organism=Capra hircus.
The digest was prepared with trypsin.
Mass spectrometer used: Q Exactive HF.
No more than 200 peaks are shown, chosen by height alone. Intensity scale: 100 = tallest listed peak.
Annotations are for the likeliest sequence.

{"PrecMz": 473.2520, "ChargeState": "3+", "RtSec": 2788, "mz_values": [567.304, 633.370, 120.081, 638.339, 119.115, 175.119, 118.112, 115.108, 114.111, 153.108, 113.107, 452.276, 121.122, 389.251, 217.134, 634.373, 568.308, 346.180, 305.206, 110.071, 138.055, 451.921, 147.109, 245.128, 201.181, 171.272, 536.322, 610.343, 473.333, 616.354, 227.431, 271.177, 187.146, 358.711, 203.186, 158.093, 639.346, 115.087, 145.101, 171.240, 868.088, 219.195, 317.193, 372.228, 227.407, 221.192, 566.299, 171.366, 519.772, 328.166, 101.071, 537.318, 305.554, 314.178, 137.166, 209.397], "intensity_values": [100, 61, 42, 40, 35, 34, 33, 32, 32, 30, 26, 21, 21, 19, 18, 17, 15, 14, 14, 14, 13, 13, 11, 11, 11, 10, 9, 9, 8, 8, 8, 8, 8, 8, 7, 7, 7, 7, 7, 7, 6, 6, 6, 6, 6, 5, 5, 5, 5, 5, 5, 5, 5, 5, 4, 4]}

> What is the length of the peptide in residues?
Length: 9 residues.

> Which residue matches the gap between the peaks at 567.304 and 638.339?
Difference 71.035, in line with alanine (A) (residue mass 71.037).

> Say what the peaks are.
175.119 [y1] | 389.251 [y3] | 536.322 [y4] | 633.370 [y5] | 317.193 [y5^2+] | 452.276 [b1] | 567.304 [b2] | 638.339 [b3] | 158.093 [y1-17] | 271.177 [y2-17] | 372.228 [y3-17] | 616.354 [y5-17] | 610.343 [a3] | 451.921 [prec-64^3+] | 217.134 [int PF-28] | 245.128 [int PF] | 113.107 [tag reporter] | 114.111 [tag reporter] | 115.108 [tag reporter] | 118.112 [tag reporter] | 119.115 [tag reporter] | 121.122 [tag reporter] | 568.308 [b2 isotope] | 634.373 [y5 isotope] | 639.346 [b3 isotope]

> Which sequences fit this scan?
1. [+304.2054]-FDAM[+15.9949]PFTLR: 0.99

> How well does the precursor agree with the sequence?
m/z calculated: 473.2532. Resulting error: -2.6 ppm.

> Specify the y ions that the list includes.
y1, y3, y4 and y5.

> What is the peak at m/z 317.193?
The m/z 317.193 peak is y5^2+, meaning the last 5 residues (PFTLR), charge 2+.